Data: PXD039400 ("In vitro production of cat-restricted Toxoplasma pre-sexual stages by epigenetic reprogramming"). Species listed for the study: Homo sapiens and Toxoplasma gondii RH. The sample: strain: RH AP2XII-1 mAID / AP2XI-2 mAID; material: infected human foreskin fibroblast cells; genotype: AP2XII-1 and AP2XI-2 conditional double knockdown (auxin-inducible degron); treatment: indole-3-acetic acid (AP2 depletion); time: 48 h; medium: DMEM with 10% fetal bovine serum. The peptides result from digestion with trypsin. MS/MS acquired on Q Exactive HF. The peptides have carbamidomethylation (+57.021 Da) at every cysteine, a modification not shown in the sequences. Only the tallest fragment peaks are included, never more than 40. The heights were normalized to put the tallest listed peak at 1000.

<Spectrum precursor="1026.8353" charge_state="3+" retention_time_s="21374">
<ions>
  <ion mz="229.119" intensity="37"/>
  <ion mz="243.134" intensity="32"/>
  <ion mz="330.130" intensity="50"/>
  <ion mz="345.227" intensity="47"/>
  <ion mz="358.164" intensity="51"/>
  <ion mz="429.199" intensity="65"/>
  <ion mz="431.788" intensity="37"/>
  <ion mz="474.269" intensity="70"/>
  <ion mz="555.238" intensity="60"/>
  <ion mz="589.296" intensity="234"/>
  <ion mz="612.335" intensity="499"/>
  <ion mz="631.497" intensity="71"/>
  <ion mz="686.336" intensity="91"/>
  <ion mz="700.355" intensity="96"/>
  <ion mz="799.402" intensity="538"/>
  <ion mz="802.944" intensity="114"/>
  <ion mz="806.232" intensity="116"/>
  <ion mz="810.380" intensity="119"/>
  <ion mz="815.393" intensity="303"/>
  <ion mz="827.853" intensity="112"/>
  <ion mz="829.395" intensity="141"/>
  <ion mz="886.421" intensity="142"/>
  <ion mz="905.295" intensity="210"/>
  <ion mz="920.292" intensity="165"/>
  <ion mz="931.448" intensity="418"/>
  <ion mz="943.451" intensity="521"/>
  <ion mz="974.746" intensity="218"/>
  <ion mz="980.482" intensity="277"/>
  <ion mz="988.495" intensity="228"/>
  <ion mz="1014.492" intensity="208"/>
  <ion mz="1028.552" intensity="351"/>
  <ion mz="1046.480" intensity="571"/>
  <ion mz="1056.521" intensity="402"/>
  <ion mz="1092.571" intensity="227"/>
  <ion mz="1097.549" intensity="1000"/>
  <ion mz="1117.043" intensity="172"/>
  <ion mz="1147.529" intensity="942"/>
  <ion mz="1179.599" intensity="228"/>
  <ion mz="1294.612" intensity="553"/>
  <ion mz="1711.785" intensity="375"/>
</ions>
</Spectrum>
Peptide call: VAEEISGLLEDLVQSSNFTDDQVDELGR
Confidence: 90%
Also possible: none in contention
Monoisotopic mass: 3077.4677 Da
Precursor error: +5.3 ppm
Matched intensity: 36%
Protein's organism: Toxoplasma gondii
Neutral mass: 3077.484 Da
Order not shown by the fragments: V1-E4, I5-G7, L8-N17, D21-V23, L26-R28
Fragment assignments: 330.13: internal-AEE; 345.23: y3; 358.16: internal-LED; 429.20: b4; 474.27: y4; 589.30: y5; 686.34: b7; 799.40: y7-17; 931.45: y8; 1046.48: y9; 1147.53: y10; 1294.61: y11